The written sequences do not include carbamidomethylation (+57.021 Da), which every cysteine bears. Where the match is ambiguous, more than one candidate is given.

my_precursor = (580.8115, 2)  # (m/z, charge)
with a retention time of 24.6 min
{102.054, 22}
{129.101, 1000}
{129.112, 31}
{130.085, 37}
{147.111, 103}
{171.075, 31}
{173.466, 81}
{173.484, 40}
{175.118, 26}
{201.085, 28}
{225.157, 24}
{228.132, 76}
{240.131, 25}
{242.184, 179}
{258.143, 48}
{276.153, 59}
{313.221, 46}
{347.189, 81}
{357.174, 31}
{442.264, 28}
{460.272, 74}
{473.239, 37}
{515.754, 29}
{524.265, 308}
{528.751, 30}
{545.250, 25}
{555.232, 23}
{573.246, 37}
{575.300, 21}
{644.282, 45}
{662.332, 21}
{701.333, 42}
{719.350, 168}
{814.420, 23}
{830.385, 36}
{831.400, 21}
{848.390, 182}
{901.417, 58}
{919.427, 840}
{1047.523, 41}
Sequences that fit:
- LKAEGSDLAEK, 99%
Mods: none
Theoretical neutral mass: 1159.6085 Da
Precursor error: -0.0 ppm
Intensity explained: 86%
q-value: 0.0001
Protein match: Dolichyl-diphosphooligosaccharide--protein glycosyltransferase subunit 1 (ROHU_012195, A0A498NHG3)
Protein positions: 528-538
Fragment annotation:
{102.054, 22} (imm(E))
{129.101, 1000} (y1-H2O)
{129.112, 31} (unassigned)
{130.085, 37} (y1-NH3)
{147.111, 103} (y1)
{171.075, 31} (unassigned)
{173.466, 81} (unassigned)
{173.484, 40} (unassigned)
{175.118, 26} (unassigned)
{201.085, 28} (AE internal)
{225.157, 24} (b2-NH3)
{228.132, 76} (unassigned)
{240.131, 25} (unassigned)
{242.184, 179} (b2)
{258.143, 48} (y2-H2O)
{276.153, 59} (y2)
{313.221, 46} (b3)
{347.189, 81} (y3)
{357.174, 31} (unassigned)
{442.264, 28} (b4)
{460.272, 74} (y4)
{473.239, 37} (unassigned)
{515.754, 29} (y10-NH3^2)
{524.265, 308} (y10^2)
{528.751, 30} (unassigned)
{545.250, 25} (unassigned)
{555.232, 23} (unassigned)
{573.246, 37} (unassigned)
{575.300, 21} (y5)
{644.282, 45} (unassigned)
{662.332, 21} (y6)
{701.333, 42} (b7)
{719.350, 168} (y7)
{814.420, 23} (b8)
{830.385, 36} (y8-H2O)
{831.400, 21} (unassigned)
{848.390, 182} (y8)
{901.417, 58} (y9-H2O)
{919.427, 840} (y9)
{1047.523, 41} (y10)

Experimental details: Sample: Labeo rohita. The sample: material: intestine tissue; treatment: vehicle (PBS injection); time: 48 hours post infection. The protease used was trypsin. Fragment spectra were generated by HCD and measured on Orbitrap Fusion.